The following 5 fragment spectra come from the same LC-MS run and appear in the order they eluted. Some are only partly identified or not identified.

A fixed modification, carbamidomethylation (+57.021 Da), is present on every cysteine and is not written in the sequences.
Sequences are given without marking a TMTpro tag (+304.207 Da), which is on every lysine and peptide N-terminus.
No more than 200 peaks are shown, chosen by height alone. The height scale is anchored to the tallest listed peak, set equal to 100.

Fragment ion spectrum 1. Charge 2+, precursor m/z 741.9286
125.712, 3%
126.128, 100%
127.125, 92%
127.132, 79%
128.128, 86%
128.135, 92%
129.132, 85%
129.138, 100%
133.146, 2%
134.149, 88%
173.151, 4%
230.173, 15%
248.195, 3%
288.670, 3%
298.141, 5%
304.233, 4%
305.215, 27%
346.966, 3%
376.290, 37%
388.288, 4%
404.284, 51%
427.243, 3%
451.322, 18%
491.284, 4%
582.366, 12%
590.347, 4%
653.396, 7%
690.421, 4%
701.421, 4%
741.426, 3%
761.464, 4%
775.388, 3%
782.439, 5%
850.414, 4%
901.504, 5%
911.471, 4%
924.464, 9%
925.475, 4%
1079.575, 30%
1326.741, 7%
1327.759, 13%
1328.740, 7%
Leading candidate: VPAEEAMK (confidence 0.95)
Peaks accounted for: 126.128 is reporter ion | 127.125 is reporter ion | 127.132 is reporter ion | 128.128 is reporter ion | 128.135 is reporter ion | 129.132 is reporter ion | 129.138 is reporter ion | 133.146 is reporter ion | 134.149 is reporter ion | 298.141 is int. PAE | 305.215 is whole tag | 376.290 is a1+ | 404.284 is b1+ | 451.322 is y1+ | 582.366 is y2+ | 653.396 is y3+ | 701.421 is b4+ | 782.439 is y4+ | 901.504 is b6+ | 911.471 is y5+ | 1079.575 is y7+

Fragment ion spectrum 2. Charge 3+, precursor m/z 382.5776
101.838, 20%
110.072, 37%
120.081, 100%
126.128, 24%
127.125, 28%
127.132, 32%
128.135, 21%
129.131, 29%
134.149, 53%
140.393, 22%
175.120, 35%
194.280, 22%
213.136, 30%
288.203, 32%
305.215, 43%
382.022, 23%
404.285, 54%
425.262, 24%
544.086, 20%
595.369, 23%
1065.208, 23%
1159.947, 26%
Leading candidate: VFGLHLR (confidence 0.90)
Peaks accounted for: 110.072 is imm. H | 120.081 is imm. F | 126.128 is reporter ion | 127.125 is reporter ion | 127.132 is reporter ion | 128.135 is reporter ion | 129.131 is reporter ion | 134.149 is reporter ion | 175.120 is y1+ | 213.136 is y3++ | 288.203 is y2+ | 305.215 is whole tag | 404.285 is b1+ | 425.262 is y3+ | 595.369 is y5+

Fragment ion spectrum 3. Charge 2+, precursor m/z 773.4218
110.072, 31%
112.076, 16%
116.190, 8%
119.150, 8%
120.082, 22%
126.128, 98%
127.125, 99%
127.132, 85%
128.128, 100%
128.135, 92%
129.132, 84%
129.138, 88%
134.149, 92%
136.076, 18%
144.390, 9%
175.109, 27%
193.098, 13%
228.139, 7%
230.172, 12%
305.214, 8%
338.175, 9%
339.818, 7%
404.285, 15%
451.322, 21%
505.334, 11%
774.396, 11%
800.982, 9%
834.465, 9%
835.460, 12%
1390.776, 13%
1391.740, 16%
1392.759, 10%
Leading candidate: none found

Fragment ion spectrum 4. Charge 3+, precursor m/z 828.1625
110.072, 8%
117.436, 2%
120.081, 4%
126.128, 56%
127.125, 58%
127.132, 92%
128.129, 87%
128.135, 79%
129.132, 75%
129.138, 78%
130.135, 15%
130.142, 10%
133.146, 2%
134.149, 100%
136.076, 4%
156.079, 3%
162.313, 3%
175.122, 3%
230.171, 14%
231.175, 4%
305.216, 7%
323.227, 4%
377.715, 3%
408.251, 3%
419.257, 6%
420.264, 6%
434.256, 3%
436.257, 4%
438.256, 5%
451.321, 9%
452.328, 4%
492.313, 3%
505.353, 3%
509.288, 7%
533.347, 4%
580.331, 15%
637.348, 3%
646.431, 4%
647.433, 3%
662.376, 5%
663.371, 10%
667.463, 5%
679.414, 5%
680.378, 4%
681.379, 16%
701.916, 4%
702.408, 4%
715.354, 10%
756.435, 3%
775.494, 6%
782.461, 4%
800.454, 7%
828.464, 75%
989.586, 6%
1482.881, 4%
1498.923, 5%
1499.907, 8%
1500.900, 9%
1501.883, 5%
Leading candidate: no peptide assigned

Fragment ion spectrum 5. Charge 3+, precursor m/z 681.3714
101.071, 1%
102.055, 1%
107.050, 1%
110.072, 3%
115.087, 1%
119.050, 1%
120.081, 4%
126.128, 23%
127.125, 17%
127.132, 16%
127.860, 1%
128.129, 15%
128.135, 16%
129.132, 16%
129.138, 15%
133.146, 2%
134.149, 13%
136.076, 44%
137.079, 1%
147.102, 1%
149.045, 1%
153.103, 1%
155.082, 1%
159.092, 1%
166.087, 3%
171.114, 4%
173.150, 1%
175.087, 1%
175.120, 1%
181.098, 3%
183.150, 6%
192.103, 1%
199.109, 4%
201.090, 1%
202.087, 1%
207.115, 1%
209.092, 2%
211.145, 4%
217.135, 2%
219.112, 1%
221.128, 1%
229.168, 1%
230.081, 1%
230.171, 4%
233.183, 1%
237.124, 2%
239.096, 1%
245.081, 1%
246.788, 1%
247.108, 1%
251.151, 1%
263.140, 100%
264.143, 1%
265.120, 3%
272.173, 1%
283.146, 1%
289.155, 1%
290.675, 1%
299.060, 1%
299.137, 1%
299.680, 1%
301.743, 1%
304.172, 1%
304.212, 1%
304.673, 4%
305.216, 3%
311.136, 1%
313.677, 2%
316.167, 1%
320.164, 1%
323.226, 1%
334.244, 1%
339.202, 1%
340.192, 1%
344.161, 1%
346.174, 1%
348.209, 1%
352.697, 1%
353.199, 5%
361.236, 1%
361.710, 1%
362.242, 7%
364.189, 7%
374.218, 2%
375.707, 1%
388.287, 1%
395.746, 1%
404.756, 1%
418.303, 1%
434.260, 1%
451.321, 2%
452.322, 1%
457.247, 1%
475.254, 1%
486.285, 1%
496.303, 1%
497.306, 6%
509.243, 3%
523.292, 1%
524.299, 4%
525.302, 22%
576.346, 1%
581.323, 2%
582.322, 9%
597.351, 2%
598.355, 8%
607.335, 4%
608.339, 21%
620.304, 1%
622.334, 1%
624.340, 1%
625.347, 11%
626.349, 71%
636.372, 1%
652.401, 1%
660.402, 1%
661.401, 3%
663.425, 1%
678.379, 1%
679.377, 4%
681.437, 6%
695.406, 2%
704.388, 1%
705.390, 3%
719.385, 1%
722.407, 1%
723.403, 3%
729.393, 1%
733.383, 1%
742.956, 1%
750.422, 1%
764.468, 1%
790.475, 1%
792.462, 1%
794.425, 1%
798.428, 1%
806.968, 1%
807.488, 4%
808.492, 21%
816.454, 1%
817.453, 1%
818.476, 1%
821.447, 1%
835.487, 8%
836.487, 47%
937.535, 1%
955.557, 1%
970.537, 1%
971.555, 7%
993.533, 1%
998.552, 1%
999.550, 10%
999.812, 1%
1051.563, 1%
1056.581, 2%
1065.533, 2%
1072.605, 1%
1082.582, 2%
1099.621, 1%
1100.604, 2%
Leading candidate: TMAAAHPSHM(ox)HVK (confidence 0.30)
Peaks accounted for: 110.072 is imm. H | 126.128 is reporter ion | 127.125 is reporter ion | 127.132 is reporter ion | 128.129 is reporter ion | 128.135 is reporter ion | 129.132 is reporter ion | 129.138 is reporter ion | 133.146 is reporter ion | 134.149 is reporter ion | 305.216 is whole tag | 451.321 is y1+ | 452.322 is y1+ isotope | 608.339 is b3+ | 679.377 is b4+ | 750.422 is b5+ | 817.453 is y4-NH3+ | 971.555 is y5+

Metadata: Organism: Mus musculus. The sample was digested using trypsin. MS used: Orbitrap Fusion Lumos.